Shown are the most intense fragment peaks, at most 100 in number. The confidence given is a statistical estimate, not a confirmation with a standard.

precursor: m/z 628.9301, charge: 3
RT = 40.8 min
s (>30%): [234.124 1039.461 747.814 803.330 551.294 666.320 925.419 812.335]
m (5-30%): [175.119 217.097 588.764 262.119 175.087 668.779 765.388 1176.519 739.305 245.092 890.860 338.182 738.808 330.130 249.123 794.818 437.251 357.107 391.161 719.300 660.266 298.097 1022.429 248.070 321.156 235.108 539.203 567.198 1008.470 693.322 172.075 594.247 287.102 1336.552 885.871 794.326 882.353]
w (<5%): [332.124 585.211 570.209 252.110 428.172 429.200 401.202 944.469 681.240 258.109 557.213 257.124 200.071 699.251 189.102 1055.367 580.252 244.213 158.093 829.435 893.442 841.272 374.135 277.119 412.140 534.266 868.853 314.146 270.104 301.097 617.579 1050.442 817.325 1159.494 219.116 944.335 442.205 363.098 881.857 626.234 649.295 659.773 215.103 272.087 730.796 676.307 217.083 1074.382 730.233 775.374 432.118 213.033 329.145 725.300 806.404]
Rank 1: NFEGTC(cam)HNC(cam)VDNVYR (very strong, 99%)
Elemental formula: C77H113N25O27S2 | Calculated monoisotopic mass: 1883.7679 Da | Mass error: +0.3 ppm | Matched intensity: 70% | Bonds covered: 14 of 14 | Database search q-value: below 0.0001 | Neutral mass: 1883.768 Da | Stretches of unproven order: none
Peak annotations: {"y1-NH3": 158.09, "y1": 175.12, "internal VD": 215.10, "a2": 234.12, "b2-NH3": 245.09, "internal FE-CO": 249.12, "internal HN": 252.11, "b2": 262.12, "internal C(cam)H-CO": 270.10, "internal FE": 277.12, "internal C(cam)H": 298.10, "y2-NH3": 321.16, "internal VDN": 329.15, "y2": 338.18, "b3-NH3": 374.14, "b3": 391.16, "internal C(cam)HN": 412.14, "y3": 437.25, "y4-NH3": 534.27, "y4": 551.29, "y9-NH3++": 580.25, "y9++": 588.76, "y5-NH3": 649.30, "y10-H2O++": 659.77, "y10-NH3++": 660.27, "y5": 666.32, "y10++": 668.78, "y11++": 719.30, "y12-H2O++": 738.81, "y12-NH3++": 739.31, "y12++": 747.81, "y6": 765.39, "y13-H2O++": 803.33, "y13++": 812.34, "y14++": 885.87, "y7": 925.42, "y8-NH3": 1022.43, "y8": 1039.46, "y9-NH3": 1159.49, "y9": 1176.52, "y10": 1336.55}

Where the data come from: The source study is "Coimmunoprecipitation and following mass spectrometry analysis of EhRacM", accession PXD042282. The sample derives from Entamoeba histolytica HM-1:IMSS. Sample details: strain: HM-1:IMSS; material: trophozoites; genotype: HA-EhRacM overexpression; treatment: DSP crosslinking; medium: BIS medium; extract: anti-HA co-immunoprecipitation eluate. The enzyme used for digestion was trypsin. The peptides were measured on Orbitrap Fusion Lumos.